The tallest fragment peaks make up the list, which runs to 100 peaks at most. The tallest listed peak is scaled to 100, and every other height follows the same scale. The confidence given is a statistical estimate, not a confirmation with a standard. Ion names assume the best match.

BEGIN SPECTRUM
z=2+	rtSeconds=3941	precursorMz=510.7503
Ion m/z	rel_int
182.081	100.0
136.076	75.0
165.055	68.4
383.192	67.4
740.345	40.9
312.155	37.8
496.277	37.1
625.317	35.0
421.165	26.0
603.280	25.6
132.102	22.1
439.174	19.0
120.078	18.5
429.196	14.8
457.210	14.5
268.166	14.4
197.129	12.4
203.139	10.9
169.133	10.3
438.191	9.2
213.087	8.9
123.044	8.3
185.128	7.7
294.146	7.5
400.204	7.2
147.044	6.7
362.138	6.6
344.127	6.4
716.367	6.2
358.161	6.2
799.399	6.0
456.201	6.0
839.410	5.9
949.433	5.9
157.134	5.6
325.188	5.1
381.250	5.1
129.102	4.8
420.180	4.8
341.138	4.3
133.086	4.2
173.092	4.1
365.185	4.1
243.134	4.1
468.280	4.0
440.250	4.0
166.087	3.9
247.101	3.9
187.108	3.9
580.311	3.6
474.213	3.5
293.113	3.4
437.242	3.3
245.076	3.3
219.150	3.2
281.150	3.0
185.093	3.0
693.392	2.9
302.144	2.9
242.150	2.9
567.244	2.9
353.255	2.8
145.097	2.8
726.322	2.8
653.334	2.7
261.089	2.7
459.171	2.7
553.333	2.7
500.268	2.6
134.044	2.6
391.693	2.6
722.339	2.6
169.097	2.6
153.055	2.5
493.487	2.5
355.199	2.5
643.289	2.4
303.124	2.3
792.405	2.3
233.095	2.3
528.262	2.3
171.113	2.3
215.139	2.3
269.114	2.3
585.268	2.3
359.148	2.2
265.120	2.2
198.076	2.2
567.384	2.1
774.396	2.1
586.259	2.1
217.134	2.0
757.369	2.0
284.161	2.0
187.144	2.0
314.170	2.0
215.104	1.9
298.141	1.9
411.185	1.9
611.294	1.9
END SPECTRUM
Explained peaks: 182.081 = y1, 281.150 = y2, 213.087 = b2, 312.155 = b3, 383.192 = b4, 496.277 = b5, 625.317 = b6, 740.345 = b7, 839.410 = b8, 294.146 = b3-18, 365.185 = b4-18, 722.339 = b7-18, 185.093 = a2, 284.161 = a3, 355.199 = a4, 468.280 = a5, 157.134 = int AL-28, 169.133 = int PV-28, 171.113 = int VA, 185.128 = int AL, 187.108 = int DV-28, 197.129 = int PV, 215.104 = int DV, 215.139 = int LE-28, 243.134 = int LE, 245.076 = int ED, 268.166 = int PVA, 314.170 = int ALE, 358.161 = int LED, 381.250 = int PVAL, 429.196 = int ALED, 136.076 = Y immonium
Peptide: DPVALEDVY (high, 99%)
Mods: none | Formula: C46H69N9O17 | Mass error: +4.8 ppm | Intensity explained: 56% | Bonds covered: 7 of 8 | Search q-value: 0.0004 | Protein match: General transcription factor 3C polypeptide 1 (GTF3C1, Q12789) | Residues: 90-98

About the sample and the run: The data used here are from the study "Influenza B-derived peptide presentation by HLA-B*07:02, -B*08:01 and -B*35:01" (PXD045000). organism=Homo sapiens. Conditions of this sample: strain: C1R.B*35:01; material: B-lymphoblastoid cells; genotype: transfected with HLA-B*35:01; treatment: uninfected; extract: HLA class I peptides immunopurified with W6/32 antibody; fraction: pool 9. No protease step here; the peptides were measured undigested. Run on Q Exactive.